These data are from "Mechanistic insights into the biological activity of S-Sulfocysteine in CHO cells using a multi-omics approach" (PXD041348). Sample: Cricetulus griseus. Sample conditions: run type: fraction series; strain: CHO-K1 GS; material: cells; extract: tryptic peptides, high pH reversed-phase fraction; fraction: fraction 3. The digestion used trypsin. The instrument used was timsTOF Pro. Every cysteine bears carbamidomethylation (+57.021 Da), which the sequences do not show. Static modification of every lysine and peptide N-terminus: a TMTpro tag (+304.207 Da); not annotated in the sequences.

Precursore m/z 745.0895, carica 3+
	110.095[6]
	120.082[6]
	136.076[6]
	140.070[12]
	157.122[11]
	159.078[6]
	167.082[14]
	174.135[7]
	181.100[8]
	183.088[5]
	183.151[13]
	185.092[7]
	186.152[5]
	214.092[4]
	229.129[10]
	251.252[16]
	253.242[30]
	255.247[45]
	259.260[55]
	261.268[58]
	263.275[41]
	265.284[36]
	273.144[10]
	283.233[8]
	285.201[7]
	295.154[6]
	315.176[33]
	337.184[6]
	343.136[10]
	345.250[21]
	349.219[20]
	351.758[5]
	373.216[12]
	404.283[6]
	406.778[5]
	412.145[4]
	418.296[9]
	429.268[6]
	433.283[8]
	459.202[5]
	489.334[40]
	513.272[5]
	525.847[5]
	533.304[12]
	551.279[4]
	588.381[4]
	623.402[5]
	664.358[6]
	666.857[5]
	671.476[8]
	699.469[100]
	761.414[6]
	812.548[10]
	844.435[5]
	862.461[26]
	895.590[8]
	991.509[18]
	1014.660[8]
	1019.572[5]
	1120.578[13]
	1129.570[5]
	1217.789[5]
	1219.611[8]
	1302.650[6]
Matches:
- IAPLLTTVEETLDTVSAR	almost certain
Modifications: only the fixed ones
Error: -3.2 ppm
Backbone bonds with an ion: 9 of 17
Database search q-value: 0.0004
Peptide ends: one end was not made by the enzyme
Peak assignments: y5 (533.304), y7 (761.414), y8 (862.461), y9 (991.509), y11 (1219.611), b1 (418.296), b2 (489.334), b4 (699.469), b5 (812.548), b7 (1014.660), y2-NH3 (229.129), y3-H2O (315.176), y12-H2O (1302.650), b6-H2O (895.590), a4 (671.476), internal-LLTT (429.268)